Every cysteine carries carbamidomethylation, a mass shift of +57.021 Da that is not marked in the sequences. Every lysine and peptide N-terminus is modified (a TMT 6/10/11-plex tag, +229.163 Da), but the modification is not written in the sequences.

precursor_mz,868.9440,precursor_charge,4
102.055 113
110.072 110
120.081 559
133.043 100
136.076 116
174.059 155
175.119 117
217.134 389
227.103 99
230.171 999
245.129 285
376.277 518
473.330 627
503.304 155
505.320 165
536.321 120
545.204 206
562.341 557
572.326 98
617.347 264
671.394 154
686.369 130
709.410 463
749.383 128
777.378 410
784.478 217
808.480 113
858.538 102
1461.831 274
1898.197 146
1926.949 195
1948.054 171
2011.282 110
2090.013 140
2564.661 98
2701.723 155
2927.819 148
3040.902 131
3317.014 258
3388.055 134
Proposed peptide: SSVNCPFSSQDMKYPSPFFVFGEK
How sure: good
Calculated mass: 3471.7452 Da | Protein match: ATP-dependent RNA helicase A (DHX9, Q08211) | Residues: 1025-1048 | Organism: Homo sapiens
Peak assignments: 102.06 = imm(E) | 120.08 = imm(F) | 133.04 = imm(C(cam)) | 136.08 = imm(Y) | 230.17 = cleaved tag | 376.28 = y1 | 503.30 = b3 | 505.32 = y2 | 562.34 = y3 | 617.35 = b4 | 709.41 = y4 | 749.38 = a5 | 777.38 = b5 | 808.48 = y5 | 1926.95 = b13 | 2090.01 = b14

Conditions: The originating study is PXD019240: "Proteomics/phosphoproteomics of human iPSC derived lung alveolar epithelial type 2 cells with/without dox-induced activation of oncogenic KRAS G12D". Sample from Homo sapiens. Sample conditions: strain: iPSC line with NKX2-1 GFP and SFTPC tdTomato reporters; material: iPSC-derived alveolar epithelial type 2 cells; genotype: doxycycline-inducible KRAS G12D in AAVS1; extract: whole proteome; tmt mix: doxycycline vs vehicle. Digest: trypsin. Spectra from Q Exactive HF-X. Where isotope peaks gave a fragment's charge, it was converted to its singly charged m/z.